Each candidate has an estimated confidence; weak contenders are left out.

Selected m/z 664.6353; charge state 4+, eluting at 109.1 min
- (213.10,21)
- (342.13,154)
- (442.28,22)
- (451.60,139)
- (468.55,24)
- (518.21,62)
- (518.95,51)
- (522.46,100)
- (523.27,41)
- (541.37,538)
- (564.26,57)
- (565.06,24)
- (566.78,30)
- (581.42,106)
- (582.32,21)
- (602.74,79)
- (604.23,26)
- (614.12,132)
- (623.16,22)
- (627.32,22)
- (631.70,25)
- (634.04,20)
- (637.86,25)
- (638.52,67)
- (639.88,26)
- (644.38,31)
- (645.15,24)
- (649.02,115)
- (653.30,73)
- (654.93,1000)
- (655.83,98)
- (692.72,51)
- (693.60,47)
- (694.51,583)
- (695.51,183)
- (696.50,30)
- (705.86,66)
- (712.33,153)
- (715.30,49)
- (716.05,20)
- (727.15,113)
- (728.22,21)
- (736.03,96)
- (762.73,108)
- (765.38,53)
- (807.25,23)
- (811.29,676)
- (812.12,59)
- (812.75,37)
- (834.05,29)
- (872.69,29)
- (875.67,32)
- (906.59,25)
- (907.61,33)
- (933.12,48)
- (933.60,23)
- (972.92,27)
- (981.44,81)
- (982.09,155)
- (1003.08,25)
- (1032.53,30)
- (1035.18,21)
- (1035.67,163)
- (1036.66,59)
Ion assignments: 451.60 is y1 +K[TMTpro]; 522.46 is y2 +A; 614.12 is y8(2+); 727.15 is y10(2+) +II; 762.73 is y11(2+) +A; 811.29 is y12(2+) +P; 541.37 is y12(3+); 933.12 is y14(2+) +DE; 981.44 is y15(2+) +P; 654.93 is y15(3+); 581.42 is b2 +[TMTpro]-YI; 694.51 is b3 +L; 906.59 is b5 +PD; 1035.67 is b6 +E; 523.27 is y2 M+1; 582.32 is b2 M+1; 695.51 is b3 M+1; 1036.66 is b6 M+1
Peptide: [TMTpro]-YILPDEPAIIVHPNWAAK[TMTpro]
ID confidence: 0.99
Lower-ranked matches: none found
Calculated mass: 2654.5081 Da
Precursor error: +1.5 ppm
Explained intensity: 65%
Cleavages seen: 10 of 17
Protein: Cell division cycle and apoptosis regulator protein 1 (Ccar1, Q8CH18)
Organism: Mus musculus
Observed mass: 2654.512 Da
Order not fixed by the main ion series: Y1-I2, V11-A16

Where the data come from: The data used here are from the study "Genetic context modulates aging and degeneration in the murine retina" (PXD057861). The sample originates from Mus musculus. Sample conditions: material: retina; mixed conditions: nine mouse strains at 4, 12 and 18 months, both sexes, plus pooled carrier channel. Digestion protease: trypsin. The peptide ions were fragmented by CID; the mass spectrometer was Orbitrap Eclipse. Expect fragment mass errors of up to 0.5 m/z.